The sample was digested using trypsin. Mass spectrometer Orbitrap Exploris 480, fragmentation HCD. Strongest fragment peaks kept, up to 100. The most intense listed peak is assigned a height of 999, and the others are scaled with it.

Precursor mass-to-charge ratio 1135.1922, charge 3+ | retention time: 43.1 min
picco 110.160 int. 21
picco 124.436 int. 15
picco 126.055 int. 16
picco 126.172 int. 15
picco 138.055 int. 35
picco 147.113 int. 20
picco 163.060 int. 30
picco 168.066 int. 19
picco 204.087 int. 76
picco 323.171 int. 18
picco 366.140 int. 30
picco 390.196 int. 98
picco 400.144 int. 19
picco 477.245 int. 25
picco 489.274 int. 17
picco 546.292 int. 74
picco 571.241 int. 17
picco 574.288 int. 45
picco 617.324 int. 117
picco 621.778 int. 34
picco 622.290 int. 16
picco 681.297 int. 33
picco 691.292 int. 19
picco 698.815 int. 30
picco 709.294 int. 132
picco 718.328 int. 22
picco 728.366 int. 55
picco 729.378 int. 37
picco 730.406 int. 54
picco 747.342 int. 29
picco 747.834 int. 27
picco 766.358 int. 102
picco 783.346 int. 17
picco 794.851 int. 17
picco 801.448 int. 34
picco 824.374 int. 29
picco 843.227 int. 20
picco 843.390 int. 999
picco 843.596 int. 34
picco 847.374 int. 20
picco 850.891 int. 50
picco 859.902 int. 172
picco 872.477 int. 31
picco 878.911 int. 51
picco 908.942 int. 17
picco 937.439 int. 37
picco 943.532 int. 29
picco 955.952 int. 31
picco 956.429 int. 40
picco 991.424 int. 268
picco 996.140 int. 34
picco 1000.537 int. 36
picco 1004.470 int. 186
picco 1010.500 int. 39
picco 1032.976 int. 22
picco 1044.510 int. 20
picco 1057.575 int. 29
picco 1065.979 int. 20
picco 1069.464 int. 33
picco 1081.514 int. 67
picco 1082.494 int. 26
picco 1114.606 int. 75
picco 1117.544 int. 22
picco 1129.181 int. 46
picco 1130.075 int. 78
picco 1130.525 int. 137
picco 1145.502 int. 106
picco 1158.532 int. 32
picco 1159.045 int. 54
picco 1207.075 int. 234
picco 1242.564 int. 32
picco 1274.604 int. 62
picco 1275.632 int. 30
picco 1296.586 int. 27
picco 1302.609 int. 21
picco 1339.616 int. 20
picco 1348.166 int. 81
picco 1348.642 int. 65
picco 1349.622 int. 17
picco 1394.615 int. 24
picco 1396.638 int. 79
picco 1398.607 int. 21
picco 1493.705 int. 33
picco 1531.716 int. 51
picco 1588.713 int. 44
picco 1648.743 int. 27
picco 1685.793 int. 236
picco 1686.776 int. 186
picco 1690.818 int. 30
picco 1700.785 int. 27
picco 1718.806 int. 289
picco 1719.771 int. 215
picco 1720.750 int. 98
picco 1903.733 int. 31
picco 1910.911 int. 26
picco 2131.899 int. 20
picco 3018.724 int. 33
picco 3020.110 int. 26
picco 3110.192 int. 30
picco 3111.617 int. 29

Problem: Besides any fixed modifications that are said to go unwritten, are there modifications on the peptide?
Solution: Yes. To report: carbamidomethylation on C24 and carbamidomethylation on C25.

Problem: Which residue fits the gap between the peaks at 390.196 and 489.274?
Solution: The interval measures 99.078 and matches valine (V), residue mass 99.068.

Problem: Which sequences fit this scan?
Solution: GSEGSPGHPGQPGPPGPPGAPGPC[Carbamidomethyl]C[Carbamidomethyl]GGGAAAIAGVGGEK
Certainty: very high, 99%

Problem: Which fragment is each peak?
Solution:
147.113,y1
323.171,int(PPGA)
390.196,y4
400.144,b5-H2O
477.245,int(PGPPGA)
489.274,y5
546.292,y6
617.324,y7
621.778,b14++
681.297,a8
691.292,b8-H2O
698.815,b16++
709.294,b8
730.406,y8
747.342,b17++
766.358,y17++
794.851,y18++
801.448,y9
824.374,b19++
843.390,y19++
850.891,b20-H2O++
859.902,b20++
872.477,y10
878.911,y20++
943.532,y11
955.952,y22++
991.424,b11
1000.537,y12
1004.470,y23++
1032.976,y24++
1057.575,y13
1081.514,y25++
1114.606,y14
1129.181,prec-H2O+++
1145.502,b13
1158.532,y27++
1207.075,y28++
1242.564,b14
1274.604,y15
1339.616,b15
1348.166,y31++
1396.638,b16
1493.705,b17
1531.716,y17
1588.713,y18
1685.793,y19
1700.785,b20-H2O
1718.806,b20
1910.911,y22

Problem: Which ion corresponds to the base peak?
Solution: The annotation at m/z 843.390 is y19++, which stands for the last 19 residues (PGPCCGGGAAAIAGVGGEK), charge 2+.